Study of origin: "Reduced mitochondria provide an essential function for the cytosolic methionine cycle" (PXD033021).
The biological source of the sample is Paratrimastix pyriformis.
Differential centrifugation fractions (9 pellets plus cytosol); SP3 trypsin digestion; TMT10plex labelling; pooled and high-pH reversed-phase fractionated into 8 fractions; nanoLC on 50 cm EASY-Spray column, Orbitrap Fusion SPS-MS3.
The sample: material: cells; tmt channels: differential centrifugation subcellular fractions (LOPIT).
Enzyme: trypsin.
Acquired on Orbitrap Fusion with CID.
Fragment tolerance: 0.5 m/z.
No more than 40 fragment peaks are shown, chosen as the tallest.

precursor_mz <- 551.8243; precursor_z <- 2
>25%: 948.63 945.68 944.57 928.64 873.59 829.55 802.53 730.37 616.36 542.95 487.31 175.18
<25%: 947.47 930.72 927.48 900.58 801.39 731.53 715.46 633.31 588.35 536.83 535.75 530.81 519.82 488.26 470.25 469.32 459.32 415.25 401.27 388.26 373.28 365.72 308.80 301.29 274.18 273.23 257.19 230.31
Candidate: (+229.16)-ASVENVVR (very high, 99%)
Explained intensity: 68%
Backbone bonds with an ion: 6 of 7
Organism: Paratrimastix pyriformis
Matched peaks: y1 = 175.18, y2 = 274.18, y3 = 373.28, y5 = 616.36, y5^2 = 308.80, y6 = 715.46, y7 = 802.53, b1 = 301.29, b2 = 388.26, b5 = 730.37, b6 = 829.55, b7 = 928.64, y2-17 = 257.19, a1 = 273.23, a3 = 459.32, a4 = 588.35, a7 = 900.58, y4-17 or b3-17 = 470.25, y4 or b3 = 487.31, p-18^2 = 542.95, b5 iso1 = 731.53